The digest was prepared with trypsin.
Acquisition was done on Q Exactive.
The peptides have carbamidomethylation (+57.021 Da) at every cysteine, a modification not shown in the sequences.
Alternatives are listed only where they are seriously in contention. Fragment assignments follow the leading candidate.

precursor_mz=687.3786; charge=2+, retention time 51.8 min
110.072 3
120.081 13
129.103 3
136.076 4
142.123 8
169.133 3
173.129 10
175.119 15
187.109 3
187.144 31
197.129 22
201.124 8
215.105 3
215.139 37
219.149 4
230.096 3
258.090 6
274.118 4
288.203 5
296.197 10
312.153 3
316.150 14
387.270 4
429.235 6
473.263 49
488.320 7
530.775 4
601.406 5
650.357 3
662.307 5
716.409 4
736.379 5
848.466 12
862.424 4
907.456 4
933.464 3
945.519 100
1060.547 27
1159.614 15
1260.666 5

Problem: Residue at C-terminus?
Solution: R, that is, arginine.

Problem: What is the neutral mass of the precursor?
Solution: By the relation M = (m/z − 1.00728) × 2, M is 1372.743 Da.

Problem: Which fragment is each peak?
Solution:
- y1 +R, 175.119
- y2 +I, 288.203
- y3 +V, 387.270
- y4 +T, 488.320
- y5 +L, 601.406
- y7 +CS, 848.466
- y8 +P, 945.519
- y8²⁺, 473.263
- y9 +D, 1060.547
- y9²⁺, 530.775
- y10 +V, 1159.614
- y11 +T, 1260.666
- b2 +IT, 215.139
- b4 +VD, 429.235
- b2-H2O, 197.129
- b3-H2O, 296.197
- a2, 187.144
- TV-CO internal, 173.129
- VD-CO internal, 187.109
- TV internal, 201.124
- VD internal, 215.105
- PC-CO internal, 230.096
- PC internal, 258.090
- TVD internal, 316.150

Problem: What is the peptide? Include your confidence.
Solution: ITVDPCSLTVIR
ID confidence: secure

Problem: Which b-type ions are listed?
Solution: b2 and b4.